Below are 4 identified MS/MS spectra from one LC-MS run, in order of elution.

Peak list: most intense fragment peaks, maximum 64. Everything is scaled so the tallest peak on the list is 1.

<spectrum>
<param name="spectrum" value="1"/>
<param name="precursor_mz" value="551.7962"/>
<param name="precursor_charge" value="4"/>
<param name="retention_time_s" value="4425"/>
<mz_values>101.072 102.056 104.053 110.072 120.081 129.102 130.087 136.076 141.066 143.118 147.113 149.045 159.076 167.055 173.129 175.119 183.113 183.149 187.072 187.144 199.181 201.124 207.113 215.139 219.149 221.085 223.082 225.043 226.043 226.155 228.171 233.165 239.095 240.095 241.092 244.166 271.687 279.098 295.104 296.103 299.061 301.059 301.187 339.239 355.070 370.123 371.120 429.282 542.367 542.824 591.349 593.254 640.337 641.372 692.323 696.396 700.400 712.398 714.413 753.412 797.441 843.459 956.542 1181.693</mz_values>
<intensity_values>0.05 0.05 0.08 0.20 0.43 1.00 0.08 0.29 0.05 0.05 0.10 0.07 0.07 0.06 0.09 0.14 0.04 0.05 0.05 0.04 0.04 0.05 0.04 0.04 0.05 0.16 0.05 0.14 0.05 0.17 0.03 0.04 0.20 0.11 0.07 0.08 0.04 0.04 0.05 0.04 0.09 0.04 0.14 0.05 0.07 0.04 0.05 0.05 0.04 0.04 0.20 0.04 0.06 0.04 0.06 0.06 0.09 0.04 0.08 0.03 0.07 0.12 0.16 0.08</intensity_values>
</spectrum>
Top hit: VKGEYDMTVPKLEGDLKGPK - 99%
Modifications: none; Order not fixed by the main ion series: V1-K2, G3-D6, M7-V9, G14-D15
Fragment ions:
| m/z | ion |
|---|---|
| 147.113 | y1 |
| 244.166 | y2 |
| 301.187 | y3 |
| 429.282 | y4 |
| 542.367 | y5 |
| 271.687 | y5^2 |
| 714.413 | y7 |
| 843.459 | y8 |
| 956.542 | y9 |
| 542.824 | y10^2 |
| 1181.693 | y11 |
| 591.349 | y11^2 |
| 228.171 | b2 |
| 692.323 | b6 |
| 129.102 | y1-H2O |
| 130.087 | y1-NH3 |
| 226.155 | y2-H2O |
| 339.239 | internal PKL |
| 102.056 | Imm-E |
| 104.053 | Imm-M |
| 136.076 | Imm-Y |

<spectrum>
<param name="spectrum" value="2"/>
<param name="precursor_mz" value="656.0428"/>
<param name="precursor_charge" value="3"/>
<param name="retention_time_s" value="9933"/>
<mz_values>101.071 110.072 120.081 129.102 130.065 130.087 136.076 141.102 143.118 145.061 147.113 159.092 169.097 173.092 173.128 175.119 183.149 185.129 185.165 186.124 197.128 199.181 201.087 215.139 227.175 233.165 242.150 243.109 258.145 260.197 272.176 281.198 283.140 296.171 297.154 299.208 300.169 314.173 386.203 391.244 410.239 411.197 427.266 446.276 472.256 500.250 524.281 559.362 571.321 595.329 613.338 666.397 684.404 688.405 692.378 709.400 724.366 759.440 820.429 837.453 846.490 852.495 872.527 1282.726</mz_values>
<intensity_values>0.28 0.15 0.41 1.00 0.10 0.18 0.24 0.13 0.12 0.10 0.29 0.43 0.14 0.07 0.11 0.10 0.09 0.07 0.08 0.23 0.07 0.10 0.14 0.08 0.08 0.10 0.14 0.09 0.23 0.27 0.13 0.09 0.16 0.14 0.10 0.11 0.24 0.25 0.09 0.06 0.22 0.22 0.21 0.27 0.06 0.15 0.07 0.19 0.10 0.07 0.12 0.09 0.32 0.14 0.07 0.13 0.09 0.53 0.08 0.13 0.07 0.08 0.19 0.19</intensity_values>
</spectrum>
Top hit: SGIQGKIPANQLAELWLK - 99%
Modifications: none; Order not fixed by the main ion series: S1-G2, G5-K6, P8-A9, N10-Q11
Fragment ions:
| m/z | ion |
|---|---|
| 147.113 | y1 |
| 260.197 | y2 |
| 446.276 | y3 |
| 559.362 | y4 |
| 688.405 | y5 |
| 759.440 | y6 |
| 872.527 | y7 |
| 1282.726 | y11 |
| 145.061 | b2 |
| 258.145 | b3 |
| 386.203 | b4 |
| 571.321 | b6 |
| 684.404 | b7 |
| 852.495 | b9 |
| 129.102 | y1-H2O |
| 130.087 | y1-NH3 |
| 666.397 | b7-H2O |
| 283.140 | internal PAN |
| 299.208 | internal GKI |
| 314.173 | internal LAE |
| 411.197 | internal PANQ |
| 427.266 | internal IQGK |
| 500.250 | internal AELW |
| 524.281 | internal PANQL |
| 101.071 | Imm-Q |
| 159.092 | Imm-W |

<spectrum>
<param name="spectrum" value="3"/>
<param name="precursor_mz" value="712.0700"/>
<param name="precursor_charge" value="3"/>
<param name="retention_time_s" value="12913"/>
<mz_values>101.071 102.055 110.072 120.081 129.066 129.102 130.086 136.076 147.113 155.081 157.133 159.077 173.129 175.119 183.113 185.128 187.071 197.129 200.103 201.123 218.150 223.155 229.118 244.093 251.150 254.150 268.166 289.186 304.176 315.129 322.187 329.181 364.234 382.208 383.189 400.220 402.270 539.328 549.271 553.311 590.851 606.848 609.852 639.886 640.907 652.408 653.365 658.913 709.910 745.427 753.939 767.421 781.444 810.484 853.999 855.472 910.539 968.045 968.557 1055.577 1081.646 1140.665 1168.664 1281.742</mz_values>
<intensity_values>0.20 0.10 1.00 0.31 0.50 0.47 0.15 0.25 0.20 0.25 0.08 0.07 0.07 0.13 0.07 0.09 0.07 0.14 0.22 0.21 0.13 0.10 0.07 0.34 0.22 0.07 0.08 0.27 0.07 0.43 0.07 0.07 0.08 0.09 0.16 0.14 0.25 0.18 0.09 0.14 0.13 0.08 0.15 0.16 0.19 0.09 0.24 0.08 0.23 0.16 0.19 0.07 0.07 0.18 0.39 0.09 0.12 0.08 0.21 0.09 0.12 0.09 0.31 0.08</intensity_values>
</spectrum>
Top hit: AGADLSLLDRLGNSVLHLAAK - 99%
Modifications: none; Order not fixed by the main ion series: A1-G2, L8-D9, R10-V15
Fragment ions:
| m/z | ion |
|---|---|
| 147.113 | y1 |
| 218.150 | y2 |
| 289.186 | y3 |
| 402.270 | y4 |
| 539.328 | y5 |
| 652.408 | y6 |
| 639.886 | y12^2 |
| 753.939 | y14^2 |
| 810.484 | y15^2 |
| 853.999 | y16^2 |
| 910.539 | y17^2 |
| 968.045 | y18^2 |
| 129.066 | b2 |
| 200.103 | b3 |
| 315.129 | b4 |
| 129.102 | y1-H2O |
| 130.086 | y1-NH3 |
| 201.123 | y2-NH3 |
| 745.427 | y14-NH3^2 |
| 101.071 | a2 |
| 157.133 | internal LA-CO |
| 159.077 | internal AD-CO |
| 185.128 | internal LA |
| 187.071 | internal AD |
| 223.155 | internal LH-CO |
| 229.118 | internal DL |
| 244.093 | internal GAD |
| 251.150 | internal LH |
| 322.187 | internal HLA |
| 364.234 | internal LHL |
| 110.072 | Imm-H |

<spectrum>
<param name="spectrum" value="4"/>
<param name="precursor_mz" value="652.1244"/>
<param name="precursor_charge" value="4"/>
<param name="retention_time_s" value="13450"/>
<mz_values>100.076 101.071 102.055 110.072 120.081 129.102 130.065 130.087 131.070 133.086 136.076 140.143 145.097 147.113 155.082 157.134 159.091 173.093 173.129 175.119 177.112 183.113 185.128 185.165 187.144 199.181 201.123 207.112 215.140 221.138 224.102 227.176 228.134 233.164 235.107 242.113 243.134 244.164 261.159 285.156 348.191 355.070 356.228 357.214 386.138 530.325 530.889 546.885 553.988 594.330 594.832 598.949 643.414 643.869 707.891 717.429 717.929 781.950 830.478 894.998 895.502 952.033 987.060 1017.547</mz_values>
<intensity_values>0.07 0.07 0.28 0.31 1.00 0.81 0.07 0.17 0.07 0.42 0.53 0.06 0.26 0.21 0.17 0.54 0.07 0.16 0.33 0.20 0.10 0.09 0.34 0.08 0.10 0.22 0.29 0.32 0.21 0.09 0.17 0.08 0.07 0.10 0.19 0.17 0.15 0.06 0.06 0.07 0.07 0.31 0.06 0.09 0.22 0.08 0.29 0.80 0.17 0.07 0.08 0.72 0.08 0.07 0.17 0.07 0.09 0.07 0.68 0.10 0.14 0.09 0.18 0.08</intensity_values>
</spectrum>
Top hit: ATSFLLALEPELEARLAHLGVQVK - 90%
Modifications: none; Order not fixed by the main ion series: A1-T2, S3-L6, A7-L8, L12-H18, G20-V23
Fragment ions:
| m/z | ion |
|---|---|
| 147.113 | y1 |
| 530.325 | y5 |
| 643.414 | y6 |
| 717.429 | y13^2 |
| 781.950 | y14^2 |
| 830.478 | y15^2 |
| 553.988 | y15^3 |
| 894.998 | y16^2 |
| 987.060 | y18^2 |
| 173.093 | b2 |
| 129.102 | y1-H2O |
| 130.087 | y1-NH3 |
| 356.228 | y3-H2O |
| 357.214 | y3-NH3 |
| 155.082 | b2-H2O |
| 242.113 | b3-H2O |
| 145.097 | a2 |
| 285.156 | internal GVQ |
| 348.191 | internal SFL |
| 101.071 | Imm-Q |
| 102.055 | Imm-E |
| 110.072 | Imm-H |
| 120.081 | Imm-F |
| 717.929 | y13^2 M+1 |
| 895.502 | y16^2 M+1 |

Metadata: The sample was sourced from Homo sapiens. Conditions of this sample: material: primary fibroblasts; treatment: interleukin 1-beta; extract: cytoplasmic fraction; method: Q Exactive, data-dependent, label-free. The digest was prepared with trypsin. How were the ions fragmented? By HCD.